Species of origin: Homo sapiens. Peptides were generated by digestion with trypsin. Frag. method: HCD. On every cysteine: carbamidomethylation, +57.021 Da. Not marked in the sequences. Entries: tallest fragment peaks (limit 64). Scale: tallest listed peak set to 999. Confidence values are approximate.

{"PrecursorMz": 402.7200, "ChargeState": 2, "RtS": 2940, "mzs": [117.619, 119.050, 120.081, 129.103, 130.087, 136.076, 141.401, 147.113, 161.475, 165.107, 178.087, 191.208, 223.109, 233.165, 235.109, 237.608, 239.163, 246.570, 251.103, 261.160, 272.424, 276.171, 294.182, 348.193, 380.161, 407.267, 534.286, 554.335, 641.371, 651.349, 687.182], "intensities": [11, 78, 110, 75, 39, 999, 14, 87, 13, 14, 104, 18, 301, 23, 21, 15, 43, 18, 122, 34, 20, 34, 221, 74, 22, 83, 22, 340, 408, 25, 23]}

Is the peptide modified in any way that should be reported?
Negative.

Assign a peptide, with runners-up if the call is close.
* YSFLFK 99%

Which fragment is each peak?
- 120.08: immonium F
- 129.10: y1-H2O
- 130.09: y1-NH3
- 136.08: immonium Y
- 147.11: y1
- 223.11: a2
- 233.17: internal FL-CO
- 235.11: internal SF
- 251.10: b2
- 261.16: internal FL
- 276.17: y2-H2O
- 294.18: y2
- 348.19: internal SFL
- 380.16: b3-H2O
- 407.27: y3
- 554.34: y4
- 641.37: y5

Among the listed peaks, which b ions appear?
b2.

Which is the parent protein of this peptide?
Zinc finger CCCH domain-containing protein 7A (ZC3H7A, Q8IWR0), residues 963 to 968.